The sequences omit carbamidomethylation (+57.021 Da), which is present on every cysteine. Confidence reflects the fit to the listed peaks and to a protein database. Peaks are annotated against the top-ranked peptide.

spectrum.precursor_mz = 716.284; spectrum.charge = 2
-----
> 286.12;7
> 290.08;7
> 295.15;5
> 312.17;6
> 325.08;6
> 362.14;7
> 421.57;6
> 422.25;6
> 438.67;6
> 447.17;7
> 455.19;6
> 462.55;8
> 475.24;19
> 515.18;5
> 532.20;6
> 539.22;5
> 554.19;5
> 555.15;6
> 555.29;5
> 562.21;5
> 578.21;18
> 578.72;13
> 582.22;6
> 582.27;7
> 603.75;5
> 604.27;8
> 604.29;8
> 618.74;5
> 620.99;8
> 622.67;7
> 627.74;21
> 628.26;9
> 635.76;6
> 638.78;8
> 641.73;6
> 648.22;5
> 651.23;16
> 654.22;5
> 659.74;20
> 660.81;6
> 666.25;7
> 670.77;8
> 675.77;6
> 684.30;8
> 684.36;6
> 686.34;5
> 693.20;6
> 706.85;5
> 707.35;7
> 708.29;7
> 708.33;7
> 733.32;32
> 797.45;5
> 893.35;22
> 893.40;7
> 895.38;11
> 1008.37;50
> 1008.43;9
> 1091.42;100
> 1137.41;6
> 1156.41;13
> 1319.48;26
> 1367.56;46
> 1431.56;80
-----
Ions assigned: 312.17 -> y2+, 475.24 -> y3+, 604.29 -> y4+, 733.32 -> y5+, 893.35 -> y6+, 447.17 -> y6++, 1008.37 -> y7+, 578.21 -> y8++, 659.74 -> y9++, 539.22 -> b4+, 295.15 -> y2-NH3+, 438.67 -> y6-NH3++, 1091.42 -> y8-CH4SO+, 1137.41 -> y8-H2O+, 627.74 -> y9-CH4SO++, 651.23 -> y9-NH3++, 1431.56 -> precursor+
Call: LYM(ox)DCEEYHR
Posterior probability: 0.99
Other contenders: -
Mods: oxidation on M3
Molecular formula: C60H86N16O21S2
Intensity explained: 52%
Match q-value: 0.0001
Neutral mass: 1430.553 Da

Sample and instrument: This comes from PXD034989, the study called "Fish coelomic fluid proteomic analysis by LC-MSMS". The proteins underwent trypsin digestion. Source instrument: timsTOF Pro.